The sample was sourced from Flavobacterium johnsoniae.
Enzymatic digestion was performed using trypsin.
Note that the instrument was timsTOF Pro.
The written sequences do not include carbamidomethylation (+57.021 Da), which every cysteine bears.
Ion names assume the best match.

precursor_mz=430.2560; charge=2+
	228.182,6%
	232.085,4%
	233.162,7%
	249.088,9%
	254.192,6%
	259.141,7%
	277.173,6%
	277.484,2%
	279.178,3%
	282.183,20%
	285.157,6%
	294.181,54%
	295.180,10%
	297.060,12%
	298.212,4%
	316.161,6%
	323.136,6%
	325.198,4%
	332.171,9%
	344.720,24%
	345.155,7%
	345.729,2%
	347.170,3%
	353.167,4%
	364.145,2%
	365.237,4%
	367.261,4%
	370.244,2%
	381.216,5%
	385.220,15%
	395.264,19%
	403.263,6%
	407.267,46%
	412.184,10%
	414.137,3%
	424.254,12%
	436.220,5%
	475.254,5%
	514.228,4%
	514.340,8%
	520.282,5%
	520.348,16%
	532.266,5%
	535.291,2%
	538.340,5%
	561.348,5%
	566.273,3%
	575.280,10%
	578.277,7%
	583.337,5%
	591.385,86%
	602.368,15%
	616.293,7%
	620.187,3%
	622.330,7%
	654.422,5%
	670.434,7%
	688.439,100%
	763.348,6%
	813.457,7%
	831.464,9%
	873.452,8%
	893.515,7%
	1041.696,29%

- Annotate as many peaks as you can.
  294.181 = y2 +FK | 407.267 = y3 +I | 520.348 = y4 +L | 591.385 = y5 +A | 688.439 = y6 +P | 344.720 = y6++ | 323.136 = b4-NH3 | 436.220 = b5-NH3 | 282.183 = internal PAL | 298.212 = internal ALI | 395.264 = internal PALI

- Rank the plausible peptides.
  * GNPALIFK (prob. 0.99)

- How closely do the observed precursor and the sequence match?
  Against the calculated m/z of 430.2554, the error is +1.3 ppm.

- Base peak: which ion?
  You are looking at y6 at m/z 688.439, which corresponds to the last 6 residues (PALIFK), charge 1+.

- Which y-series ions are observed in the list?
  y2, y3, y4, y5 and y6.